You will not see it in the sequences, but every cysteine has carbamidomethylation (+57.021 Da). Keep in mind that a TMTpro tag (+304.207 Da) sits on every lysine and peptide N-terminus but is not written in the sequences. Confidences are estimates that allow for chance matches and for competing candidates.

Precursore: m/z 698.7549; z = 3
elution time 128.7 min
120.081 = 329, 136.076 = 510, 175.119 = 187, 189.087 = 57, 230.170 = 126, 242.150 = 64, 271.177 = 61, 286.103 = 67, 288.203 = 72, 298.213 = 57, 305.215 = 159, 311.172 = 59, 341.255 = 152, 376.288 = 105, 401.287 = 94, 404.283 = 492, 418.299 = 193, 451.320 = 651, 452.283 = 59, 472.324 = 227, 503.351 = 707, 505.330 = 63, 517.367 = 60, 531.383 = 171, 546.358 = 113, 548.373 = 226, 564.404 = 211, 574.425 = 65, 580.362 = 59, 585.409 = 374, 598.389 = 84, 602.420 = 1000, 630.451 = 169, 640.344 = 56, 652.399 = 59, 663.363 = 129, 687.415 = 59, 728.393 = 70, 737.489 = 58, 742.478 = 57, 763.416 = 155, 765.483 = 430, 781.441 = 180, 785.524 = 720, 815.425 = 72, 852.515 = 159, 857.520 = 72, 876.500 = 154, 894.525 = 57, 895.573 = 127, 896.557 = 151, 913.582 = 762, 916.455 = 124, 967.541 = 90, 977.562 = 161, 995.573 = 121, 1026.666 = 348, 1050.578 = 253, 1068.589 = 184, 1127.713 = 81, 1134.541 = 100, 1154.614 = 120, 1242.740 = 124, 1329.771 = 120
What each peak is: 175.119 [y1] | 288.203 [y2] | 401.287 [y3] | 472.324 [y4] | 585.409 [y5] | 785.524 [y7] | 913.582 [y8] | 1026.666 [y9] | 1127.713 [y10] | 1242.740 [y11] | 1329.771 [y12] | 404.283 [b1] | 503.351 [b2] | 602.420 [b3] | 765.483 [b4] | 852.515 [b5] | 967.541 [b6] | 1068.589 [b7] | 271.177 [y2-NH3] | 895.573 [y8-H2O] | 896.557 [y8-NH3] | 1050.578 [b7-H2O] | 376.288 [a1] | 574.425 [a3] | 737.489 [a4] | 242.150 [int. IQ] | 298.213 [int. IIA] | 136.076 [imm(Y)] | 305.215 [cleaved tag]
Match: VVVYSN[+0.9840]TIQSIIAIIR - very strong
Modifications: deamidation on N6 | Molecular formula: C90[13C]7H165N21[15N]2O27 | Calculated monoisotopic mass: 2093.2421 Da | Precursor error: +0.4 ppm | Bonds covered: 14 of 15 | Source protein: Guanine nucleotide-binding protein G(i) subunit alpha-3 (Gnai3, Q9DC51) | Organism: Mus musculus | Neutral mass: 2093.243 Da | Order not fixed by the main ion series: S10-I11

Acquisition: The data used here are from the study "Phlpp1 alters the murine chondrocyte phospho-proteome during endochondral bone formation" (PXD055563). Sample organism: Mus musculus. Sample details: material: chondrocytes; extract: total protein (unenriched); fraction: 07. For digestion, trypsin was used. Measured on Orbitrap Fusion Lumos.